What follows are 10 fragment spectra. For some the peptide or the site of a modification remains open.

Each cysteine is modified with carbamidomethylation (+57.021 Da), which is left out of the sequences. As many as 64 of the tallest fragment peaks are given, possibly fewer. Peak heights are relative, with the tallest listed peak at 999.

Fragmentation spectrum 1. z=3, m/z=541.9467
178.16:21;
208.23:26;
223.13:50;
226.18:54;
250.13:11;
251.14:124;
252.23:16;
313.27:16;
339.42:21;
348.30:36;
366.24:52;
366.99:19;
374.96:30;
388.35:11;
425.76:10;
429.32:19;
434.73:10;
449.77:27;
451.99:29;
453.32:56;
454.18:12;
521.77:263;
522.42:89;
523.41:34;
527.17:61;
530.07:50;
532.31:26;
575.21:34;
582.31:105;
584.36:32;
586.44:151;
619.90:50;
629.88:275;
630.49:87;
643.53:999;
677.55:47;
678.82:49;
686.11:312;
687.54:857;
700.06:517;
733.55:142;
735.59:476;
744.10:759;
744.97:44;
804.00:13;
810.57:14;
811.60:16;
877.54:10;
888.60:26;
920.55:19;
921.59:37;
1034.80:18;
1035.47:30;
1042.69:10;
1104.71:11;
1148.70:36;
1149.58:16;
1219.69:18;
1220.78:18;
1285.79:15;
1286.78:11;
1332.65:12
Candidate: HLDTDR[Label:13C(6)15N(4)]FFENIAK[Label:13C(6)15N(2)]
Reliability: high, 99%
Runners-up: none found
Elemental formula: C60[13C]12H108N14[15N]6O22
Precursor error: +0.7 ppm
Cleavages seen: 8 of 12
Organism: Staphylococcus aureus
Peak annotations: 208.23 y(2)-H2O; 223.13 a(2); 226.18 y(2); 251.14 b(2); 366.24 b(3); 374.96 b(6)^2; 453.32 y(4); 454.18 y(4) M+1; 521.77 y(8)^2 or b(8)^2; 582.31 y(5) or b(5); 586.44 b(9)^2; 629.88 y(10)^2; 643.53 b(10)^2; 687.54 y(11)^2; 700.06 b(11)^2; 735.59 b(12)^2; 744.10 y(12)^2

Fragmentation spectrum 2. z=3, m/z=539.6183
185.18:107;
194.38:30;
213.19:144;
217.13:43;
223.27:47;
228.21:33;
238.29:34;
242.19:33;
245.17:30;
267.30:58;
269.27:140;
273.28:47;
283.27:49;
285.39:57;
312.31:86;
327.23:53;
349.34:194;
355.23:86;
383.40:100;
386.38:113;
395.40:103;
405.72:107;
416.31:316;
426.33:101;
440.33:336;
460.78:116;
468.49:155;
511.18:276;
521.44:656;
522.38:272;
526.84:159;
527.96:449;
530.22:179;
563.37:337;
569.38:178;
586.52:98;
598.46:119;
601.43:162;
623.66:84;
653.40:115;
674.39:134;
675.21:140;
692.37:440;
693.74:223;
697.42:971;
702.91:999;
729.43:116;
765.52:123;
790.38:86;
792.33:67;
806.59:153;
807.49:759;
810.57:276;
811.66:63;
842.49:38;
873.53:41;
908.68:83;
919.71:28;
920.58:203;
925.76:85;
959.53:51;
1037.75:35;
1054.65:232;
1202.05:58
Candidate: VLVGAEQLDEFFNK[Label:13C(6)15N(2)]
Reliability: high, 99%
Runners-up: none found
Elemental formula: C68[13C]6H113N15[15N]2O23
Precursor error: -0.4 ppm
Cleavages seen: 10 of 13
Organism: Staphylococcus aureus
Peak annotations: 185.18 a(2) or b(4)^2; 213.19 b(2); 269.27 y(2); 312.31 b(3); 349.34 b(7)^2; 405.72 b(8)^2; 416.31 y(3); 440.33 b(5); 460.78 y(7)^2; 527.96 b(10)^2; 563.37 y(4); 569.38 b(6); 601.43 b(11)^2; 653.40 y(11)^2; 674.39 y(5)-H2O; 675.21 b(12)^2; 692.37 y(5); 697.42 b(7); 702.91 y(12)^2; 790.38 y(6)-NH3; 807.49 y(6); 810.57 b(8); 811.66 b(8) M+1; 920.58 y(7); 1054.65 b(10)

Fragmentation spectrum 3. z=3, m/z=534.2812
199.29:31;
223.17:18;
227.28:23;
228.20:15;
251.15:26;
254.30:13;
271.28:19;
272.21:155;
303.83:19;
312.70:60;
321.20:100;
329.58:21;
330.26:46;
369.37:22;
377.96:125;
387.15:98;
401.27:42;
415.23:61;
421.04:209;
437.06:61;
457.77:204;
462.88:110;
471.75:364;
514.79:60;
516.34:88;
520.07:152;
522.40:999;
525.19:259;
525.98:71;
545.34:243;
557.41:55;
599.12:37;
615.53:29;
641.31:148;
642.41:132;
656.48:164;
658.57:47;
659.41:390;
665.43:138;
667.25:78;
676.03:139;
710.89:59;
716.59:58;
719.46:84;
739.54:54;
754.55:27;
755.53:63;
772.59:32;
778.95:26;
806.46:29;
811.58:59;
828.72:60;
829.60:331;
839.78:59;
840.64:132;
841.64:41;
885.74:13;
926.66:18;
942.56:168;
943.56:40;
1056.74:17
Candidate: YSDK[Label:13C(6)15N(2)]ITLLNGTDSR[Label:13C(6)15N(4)]
Reliability: high, 99%
Runners-up: none found
Elemental formula: C55[13C]12H111N13[15N]6O25
Precursor error: -0.3 ppm
Cleavages seen: 8 of 13
Organism: Staphylococcus aureus
Peak annotations: 223.17 a(2); 251.15 b(2); 272.21 y(2); 330.26 y(6)^2; 377.96 y(7)-H2O^2; 387.15 y(3); 415.23 b(7)^2; 462.88 b(8)-H2O^2; 471.75 b(8)^2; 520.07 b(9)-H2O^2; 545.34 y(5); 557.41 b(10)^2; 641.31 y(6)-H2O; 656.48 b(12)-H2O^2; 659.41 y(6); 665.43 b(12)^2; 676.03 y(12)^2; 719.46 y(13)^2; 772.59 y(7); 811.58 b(7)-H2O; 829.60 b(7); 942.56 b(8); 943.56 b(8) M+1; 1056.74 b(9)

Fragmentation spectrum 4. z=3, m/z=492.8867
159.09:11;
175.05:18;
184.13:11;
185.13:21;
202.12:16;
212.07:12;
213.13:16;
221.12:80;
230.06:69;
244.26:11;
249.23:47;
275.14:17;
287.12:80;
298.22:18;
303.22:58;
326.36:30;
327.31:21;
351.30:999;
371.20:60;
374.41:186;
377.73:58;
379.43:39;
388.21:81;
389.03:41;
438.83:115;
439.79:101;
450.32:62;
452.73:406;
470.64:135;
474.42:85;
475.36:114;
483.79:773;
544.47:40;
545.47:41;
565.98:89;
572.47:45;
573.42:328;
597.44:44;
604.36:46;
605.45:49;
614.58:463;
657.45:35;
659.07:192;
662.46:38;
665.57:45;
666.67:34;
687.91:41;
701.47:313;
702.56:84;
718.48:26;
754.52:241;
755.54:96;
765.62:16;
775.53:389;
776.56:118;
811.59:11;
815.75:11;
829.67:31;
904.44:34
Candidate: no confident match

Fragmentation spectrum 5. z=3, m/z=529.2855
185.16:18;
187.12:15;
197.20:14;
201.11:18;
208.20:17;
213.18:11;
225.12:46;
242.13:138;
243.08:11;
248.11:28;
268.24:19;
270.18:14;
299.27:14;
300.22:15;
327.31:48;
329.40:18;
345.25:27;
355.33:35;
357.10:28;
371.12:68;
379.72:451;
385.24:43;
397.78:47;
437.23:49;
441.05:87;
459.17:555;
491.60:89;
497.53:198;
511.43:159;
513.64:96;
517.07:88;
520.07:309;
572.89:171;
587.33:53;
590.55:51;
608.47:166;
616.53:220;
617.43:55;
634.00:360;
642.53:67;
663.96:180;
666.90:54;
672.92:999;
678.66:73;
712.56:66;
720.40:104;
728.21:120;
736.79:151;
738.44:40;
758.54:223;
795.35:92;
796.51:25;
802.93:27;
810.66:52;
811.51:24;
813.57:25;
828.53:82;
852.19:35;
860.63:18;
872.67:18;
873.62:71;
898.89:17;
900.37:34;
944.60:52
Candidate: IQEASIADPANAHLK[Label:13C(6)15N(2)]
Reliability: high, 99%
Runners-up: none found
Elemental formula: C62[13C]6H112N18[15N]2O23
Precursor error: -0.3 ppm
Cleavages seen: 8 of 14
Organism: Staphylococcus aureus
Peak annotations: 225.12 b(2)-NH3; 242.13 b(2); 379.72 y(7)^2; 437.23 y(8)^2; 511.43 b(5)-H2O; 572.89 y(11)^2; 590.55 y(5); 608.47 y(12)^2; 642.53 b(6); 663.96 y(13)-H2O^2; 672.92 y(13)^2; 728.21 y(14)-H2O^2; 736.79 y(14)^2; 758.54 y(7); 828.53 b(8); 873.62 y(8); 944.60 y(9)

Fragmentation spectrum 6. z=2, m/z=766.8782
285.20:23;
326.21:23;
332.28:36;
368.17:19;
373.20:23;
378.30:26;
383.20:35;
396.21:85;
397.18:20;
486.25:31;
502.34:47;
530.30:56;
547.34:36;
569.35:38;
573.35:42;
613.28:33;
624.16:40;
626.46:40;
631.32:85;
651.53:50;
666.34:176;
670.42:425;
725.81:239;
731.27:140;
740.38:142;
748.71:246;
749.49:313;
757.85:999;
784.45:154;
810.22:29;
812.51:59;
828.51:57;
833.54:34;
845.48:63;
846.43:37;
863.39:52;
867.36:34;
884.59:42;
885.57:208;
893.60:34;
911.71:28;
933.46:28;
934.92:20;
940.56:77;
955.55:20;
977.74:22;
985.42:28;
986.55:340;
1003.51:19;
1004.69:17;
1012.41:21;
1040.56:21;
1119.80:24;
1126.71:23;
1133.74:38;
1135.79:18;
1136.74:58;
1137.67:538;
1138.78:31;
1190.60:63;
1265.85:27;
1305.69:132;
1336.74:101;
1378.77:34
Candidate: QVDGFTTNPSLM[Oxidation]AK[Label:13C(6)15N(2)]
Reliability: high, 99%
Runners-up: none found
Elemental formula: C59[13C]6H105N15[15N]2O23S
Precursor error: -0.9 ppm
Cleavages seen: 11 of 13
Organism: Staphylococcus aureus
Peak annotations: 326.21 b(3)-NH3; 373.20 y(3); 383.20 b(4)-NH3; 486.25 y(4); 530.30 b(5)-NH3; 547.34 b(5); 573.35 y(5); 631.32 b(6)-NH3; 670.42 y(6); 731.27 b(7)-H2O; 749.49 b(7); 757.85 p-H2O^2; 784.45 y(7); 845.48 b(8)-H2O; 863.39 b(8); 885.57 y(8); 986.55 y(9); 1133.74 y(10); 1190.60 y(11); 1305.69 y(12); 1378.77 b(13)

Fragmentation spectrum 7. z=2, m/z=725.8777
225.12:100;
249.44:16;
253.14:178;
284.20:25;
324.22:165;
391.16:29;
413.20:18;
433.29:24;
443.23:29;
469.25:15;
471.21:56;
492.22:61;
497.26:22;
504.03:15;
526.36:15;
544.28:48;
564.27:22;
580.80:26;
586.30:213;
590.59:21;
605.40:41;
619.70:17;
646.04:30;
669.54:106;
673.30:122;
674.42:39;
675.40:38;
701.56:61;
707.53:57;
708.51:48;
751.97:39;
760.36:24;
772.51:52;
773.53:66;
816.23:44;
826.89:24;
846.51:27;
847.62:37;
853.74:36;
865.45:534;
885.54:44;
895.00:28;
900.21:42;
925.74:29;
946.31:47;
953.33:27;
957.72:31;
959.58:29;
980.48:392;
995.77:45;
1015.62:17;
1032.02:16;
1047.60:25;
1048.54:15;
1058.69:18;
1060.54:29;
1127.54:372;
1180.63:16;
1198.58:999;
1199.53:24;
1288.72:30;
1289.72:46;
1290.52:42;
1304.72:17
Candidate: [Delta:H(2)C(2)]-ILAFDPYLTDEK
Reliability: medium, 75%
Runners-up: none found
Peak annotations: 225.12 a(2); 253.14 b(2); 324.22 b(3); 391.16 y(3); 433.29 y(7)^2; 443.23 a(4); 471.21 b(4); 492.22 y(4); 564.27 y(9)^2; 586.30 b(5); 605.40 y(5); 846.51 b(7); 865.45 y(7); 959.58 b(8); 980.48 y(8); 1060.54 b(9); 1127.54 y(9); 1198.58 y(10); 1199.53 y(10) M+1; 1304.72 b(11)

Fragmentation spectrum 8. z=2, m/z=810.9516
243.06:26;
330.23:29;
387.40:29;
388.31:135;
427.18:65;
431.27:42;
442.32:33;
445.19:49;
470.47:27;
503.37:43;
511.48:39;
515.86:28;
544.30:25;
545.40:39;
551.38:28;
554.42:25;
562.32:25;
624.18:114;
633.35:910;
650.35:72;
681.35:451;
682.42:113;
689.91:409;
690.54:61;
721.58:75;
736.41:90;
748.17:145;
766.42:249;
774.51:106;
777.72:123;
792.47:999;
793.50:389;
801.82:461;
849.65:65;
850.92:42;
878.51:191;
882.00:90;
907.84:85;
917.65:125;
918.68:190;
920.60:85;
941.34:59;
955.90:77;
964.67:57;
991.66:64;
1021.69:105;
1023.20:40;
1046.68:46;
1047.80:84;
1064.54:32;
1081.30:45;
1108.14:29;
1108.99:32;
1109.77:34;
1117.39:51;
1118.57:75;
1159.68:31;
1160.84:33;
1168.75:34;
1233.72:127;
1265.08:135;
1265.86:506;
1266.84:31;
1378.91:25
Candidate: EILPFTAQAFDPK[Label:13C(6)15N(2)]K[Label:13C(6)15N(2)]
Reliability: high, 99%
Runners-up: none found
Elemental formula: C64[13C]12H117N13[15N]4O21
Precursor error: -0.5 ppm
Cleavages seen: 10 of 13
Organism: Staphylococcus aureus
Peak annotations: 388.31 y(3); 503.37 y(4); 511.48 y(9)^2; 633.35 y(11)^2; 650.35 y(5); 689.91 y(12)^2; 721.58 y(6); 801.82 p-H2O^2; 849.65 y(7); 920.60 y(8); 1021.69 y(9); 1118.57 b(10); 1168.75 y(10); 1233.72 b(11); 1265.86 y(11); 1266.84 y(11) M+1; 1378.91 y(12)

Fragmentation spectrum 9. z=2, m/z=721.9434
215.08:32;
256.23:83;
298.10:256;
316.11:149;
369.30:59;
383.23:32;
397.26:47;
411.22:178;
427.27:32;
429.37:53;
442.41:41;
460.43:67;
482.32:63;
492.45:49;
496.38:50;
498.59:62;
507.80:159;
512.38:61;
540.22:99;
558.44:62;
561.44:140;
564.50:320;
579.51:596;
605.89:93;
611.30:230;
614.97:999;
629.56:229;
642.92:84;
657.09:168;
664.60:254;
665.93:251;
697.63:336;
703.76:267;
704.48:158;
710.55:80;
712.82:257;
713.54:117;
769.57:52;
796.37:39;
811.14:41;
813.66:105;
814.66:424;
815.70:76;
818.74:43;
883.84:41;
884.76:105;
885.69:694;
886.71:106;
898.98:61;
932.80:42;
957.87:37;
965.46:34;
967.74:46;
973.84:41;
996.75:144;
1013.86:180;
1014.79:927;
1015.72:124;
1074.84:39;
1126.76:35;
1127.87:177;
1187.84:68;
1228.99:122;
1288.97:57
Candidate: DVTIEAVK[Label:13C(6)15N(2)]PLLTK[Label:13C(6)15N(2)]
Reliability: high, 99%
Runners-up: none found
Elemental formula: C53[13C]12H115N11[15N]4O20
Precursor error: -0.3 ppm
Cleavages seen: 11 of 12
Organism: Staphylococcus aureus
Peak annotations: 215.08 b(2); 256.23 y(2); 298.10 b(3)-H2O; 316.11 b(3); 369.30 y(3); 411.22 b(4)-H2O; 429.37 b(4); 482.32 y(4); 507.80 y(9)^2; 558.44 b(5); 561.44 y(5)-H2O; 564.50 y(10)^2; 579.51 y(5); 614.97 y(11)^2; 629.56 b(6); 664.60 y(12)^2; 697.63 y(6)-H2O; 710.55 b(7)-H2O; 712.82 p-H2O^2; 814.66 y(7); 815.70 y(7) M+1; 885.69 y(8); 886.71 y(8) M+1; 996.75 y(9)-H2O; 1014.79 y(9); 1015.72 y(9) M+1; 1074.84 b(10); 1127.87 y(10); 1187.84 b(11); 1228.99 y(11); 1288.97 b(12)

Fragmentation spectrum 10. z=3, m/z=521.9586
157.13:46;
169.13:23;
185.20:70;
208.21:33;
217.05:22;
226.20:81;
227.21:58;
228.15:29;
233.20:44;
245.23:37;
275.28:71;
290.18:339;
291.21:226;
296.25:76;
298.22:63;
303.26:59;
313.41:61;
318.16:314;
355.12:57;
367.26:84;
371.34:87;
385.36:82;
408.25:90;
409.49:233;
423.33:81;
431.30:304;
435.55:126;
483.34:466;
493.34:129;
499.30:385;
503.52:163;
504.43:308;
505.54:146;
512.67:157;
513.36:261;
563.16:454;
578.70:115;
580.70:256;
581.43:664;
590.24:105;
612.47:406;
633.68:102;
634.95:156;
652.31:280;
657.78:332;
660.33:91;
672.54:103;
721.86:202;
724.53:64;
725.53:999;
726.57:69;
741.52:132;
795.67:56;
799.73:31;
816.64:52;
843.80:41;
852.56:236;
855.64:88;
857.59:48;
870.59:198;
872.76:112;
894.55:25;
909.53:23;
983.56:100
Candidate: ILEGQDITLPELGR[Label:13C(6)15N(4)]
Reliability: high, 98%
Runners-up: none found
Elemental formula: C62[13C]6H116N14[15N]4O23
Precursor error: -0.2 ppm
Cleavages seen: 6 of 13
Organism: Staphylococcus aureus
Peak annotations: 185.20 y(1); 355.12 y(3); 385.36 b(7)^2; 483.34 b(9)-H2O^2; 503.52 y(9)-H2O^2; 512.67 y(9)^2; 513.36 a(5); 581.43 y(5); 870.59 b(8); 983.56 b(9)

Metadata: Species sampled: Staphylococcus aureus subsp. aureus str. Newman. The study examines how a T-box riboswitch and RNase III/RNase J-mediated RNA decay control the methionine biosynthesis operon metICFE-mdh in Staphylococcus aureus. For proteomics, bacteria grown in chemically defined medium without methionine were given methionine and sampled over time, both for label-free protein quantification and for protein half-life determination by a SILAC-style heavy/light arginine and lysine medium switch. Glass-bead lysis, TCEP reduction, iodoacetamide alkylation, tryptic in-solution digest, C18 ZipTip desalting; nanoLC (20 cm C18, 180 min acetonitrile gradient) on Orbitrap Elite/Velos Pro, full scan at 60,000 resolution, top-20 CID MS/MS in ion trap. Protease used: trypsin. Fragment tolerance: 0.5 m/z.